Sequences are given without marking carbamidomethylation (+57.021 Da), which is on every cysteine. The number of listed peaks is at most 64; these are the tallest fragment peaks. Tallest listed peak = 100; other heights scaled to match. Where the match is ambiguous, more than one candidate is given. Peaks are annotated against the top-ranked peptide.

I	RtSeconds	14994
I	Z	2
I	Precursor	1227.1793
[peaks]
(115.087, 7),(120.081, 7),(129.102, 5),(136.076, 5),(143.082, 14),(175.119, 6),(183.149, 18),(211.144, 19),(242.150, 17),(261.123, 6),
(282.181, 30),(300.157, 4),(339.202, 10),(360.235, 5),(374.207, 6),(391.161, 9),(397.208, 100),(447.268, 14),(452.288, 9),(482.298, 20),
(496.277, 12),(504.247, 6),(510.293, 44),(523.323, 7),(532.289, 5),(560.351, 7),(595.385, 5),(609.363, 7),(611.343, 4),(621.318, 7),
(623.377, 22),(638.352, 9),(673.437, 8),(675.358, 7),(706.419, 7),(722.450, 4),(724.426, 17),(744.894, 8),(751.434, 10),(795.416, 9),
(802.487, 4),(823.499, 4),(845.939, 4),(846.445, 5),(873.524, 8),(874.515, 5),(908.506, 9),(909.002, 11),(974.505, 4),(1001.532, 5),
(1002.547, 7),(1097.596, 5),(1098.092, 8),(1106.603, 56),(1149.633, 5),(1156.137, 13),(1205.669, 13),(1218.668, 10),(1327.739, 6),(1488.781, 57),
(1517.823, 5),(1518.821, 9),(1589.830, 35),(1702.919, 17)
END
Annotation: {"y(3) +GRK": 360.24, "y(4) +S": 447.27, "y(5) +L": 560.35, "y(6) +L": 673.44, "y(8) +AE": 873.52, "y(10) +FE": 1149.63, "y(13) +PNQ": 1488.78, "y(13)(2+)": 744.89, "y(14) +T": 1589.83, "y(14)(2+)": 795.42, "y(15) +I": 1702.92, "y(16)(2+) +I": 908.51, "y(18)(2+) +AD": 1001.53, "y(20)(2+) +PL": 1106.60, "y(21)(2+) +V": 1156.14, "b(1) +[+43.0058]-V": 143.08, "b(2) +V": 242.15, "b(3) +P": 339.20, "b(4) +L": 452.29, "b(5) +A": 523.32, "b(6) +D": 638.35, "b(7) +I": 751.43, "y(1)-H2O": 129.10, "y(20)-H2O(2+)": 1097.60, "y(20)-NH3(2+)": 1098.09, "a(1)": 115.09, "parent-NH3(2+)": 1218.67, "internal PL-CO": 183.15, "internal PL": 211.14, "internal PLA": 282.18, "internal LAD": 300.16, "internal PLAD": 397.21, "internal PLADI": 510.29, "internal PLADII": 623.38, "imm. F": 120.08, "y(16)(2+) iso1": 909.00}
Rank 1: [+43.0058]-VVPLADIITPNQFEAELLSGRK
Match confidence: 99%
Runners-up: -
Modifications: carbamylation on the N-terminus
Theoretical neutral mass: 2452.3326 Da
Precursor error: +4.7 ppm
Protein: Pyridoxal kinase (PDXK, O00764)
Location: 140-161
Organism: Homo sapiens
Residues the ladder does not order: P10-Q12, F13-E14, A15-E16, G20-K22

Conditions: Derived from Homo sapiens. Sample details: material: cell line; strain: SNU119. The proteins had been digested by trypsin. Frag. method: HCD.